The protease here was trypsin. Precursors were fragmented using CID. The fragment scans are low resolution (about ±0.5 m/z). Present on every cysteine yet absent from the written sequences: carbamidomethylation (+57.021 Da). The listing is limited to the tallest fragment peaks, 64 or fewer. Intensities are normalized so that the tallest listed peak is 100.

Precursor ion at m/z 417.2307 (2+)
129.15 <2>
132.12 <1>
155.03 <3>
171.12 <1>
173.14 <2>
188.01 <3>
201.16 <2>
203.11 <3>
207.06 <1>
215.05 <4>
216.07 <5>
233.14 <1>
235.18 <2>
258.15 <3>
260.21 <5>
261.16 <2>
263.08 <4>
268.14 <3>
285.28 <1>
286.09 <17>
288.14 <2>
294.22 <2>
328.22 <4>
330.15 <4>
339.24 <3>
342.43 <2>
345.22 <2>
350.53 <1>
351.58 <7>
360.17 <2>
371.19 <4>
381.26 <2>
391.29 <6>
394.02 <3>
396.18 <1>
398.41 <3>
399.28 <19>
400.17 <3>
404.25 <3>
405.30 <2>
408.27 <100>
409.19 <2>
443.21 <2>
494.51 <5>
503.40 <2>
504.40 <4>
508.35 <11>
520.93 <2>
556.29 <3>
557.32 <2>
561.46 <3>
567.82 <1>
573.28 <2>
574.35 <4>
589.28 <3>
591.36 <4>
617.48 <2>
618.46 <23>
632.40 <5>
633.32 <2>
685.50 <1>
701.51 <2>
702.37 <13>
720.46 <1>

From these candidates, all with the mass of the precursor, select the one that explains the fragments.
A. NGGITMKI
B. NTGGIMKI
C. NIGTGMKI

Answer: B (NTGGIMKI). The b and y ion matches total 9 for A, 13 for B and 9 for C.

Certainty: almost certain
Matched peaks: 216.07 = b(2); 260.21 = y(2); 330.15 = b(4); 391.29 = y(3); 408.27 = precursor-H2O^2; 504.40 = y(4); 556.29 = b(6)-H2O; 561.46 = y(5); 574.35 = b(6); 618.46 = y(6); 701.51 = y(7)-H2O; 702.37 = b(7)